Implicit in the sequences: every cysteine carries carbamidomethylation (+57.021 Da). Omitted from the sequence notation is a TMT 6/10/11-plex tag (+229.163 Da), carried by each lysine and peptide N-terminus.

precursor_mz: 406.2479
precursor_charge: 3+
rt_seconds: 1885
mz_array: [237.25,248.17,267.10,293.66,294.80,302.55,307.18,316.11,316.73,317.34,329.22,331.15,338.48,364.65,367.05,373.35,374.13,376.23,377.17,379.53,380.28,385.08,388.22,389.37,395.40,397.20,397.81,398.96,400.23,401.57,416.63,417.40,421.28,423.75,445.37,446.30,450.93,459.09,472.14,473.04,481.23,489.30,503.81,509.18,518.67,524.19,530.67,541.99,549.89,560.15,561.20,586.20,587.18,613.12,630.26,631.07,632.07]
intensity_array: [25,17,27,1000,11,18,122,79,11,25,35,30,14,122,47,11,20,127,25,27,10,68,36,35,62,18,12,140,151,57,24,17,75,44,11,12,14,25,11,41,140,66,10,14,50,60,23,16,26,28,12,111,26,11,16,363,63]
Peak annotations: y1 +K 376.23, y2 +L 489.30, y3 +P 586.20, y3^2+ 293.66, y4^2+ +A 329.22, b3 +DAG 473.04, b4 +S 560.15, b5 +A 631.07, b6^2+ +P 364.65, b5-18^2+ 307.18, precursor-18^3+ 400.23, y1 M+1 377.17, b4 M+1 561.20, y3 M+1 587.18, b5 M+1 632.07
Sequence: DAGSAPLK
Posterior probability: 0.98
Calculated monoisotopic mass: 1215.7229 Da | Explained intensity: 62% | Bond coverage: 5 of 7 | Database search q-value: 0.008 | From protein: Filamin-B (Flnb, Q80X90) | Residues: 674-681 | Organism: Mus musculus | Measured neutral mass: 1215.722 Da

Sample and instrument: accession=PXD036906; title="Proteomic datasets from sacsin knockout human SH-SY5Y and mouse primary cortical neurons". Organism(s): Mus musculus. The protease here was trypsin. Tandem mass spectra were obtained by CID. Fragments were measured at unit resolution, so match them within 0.5 m/z.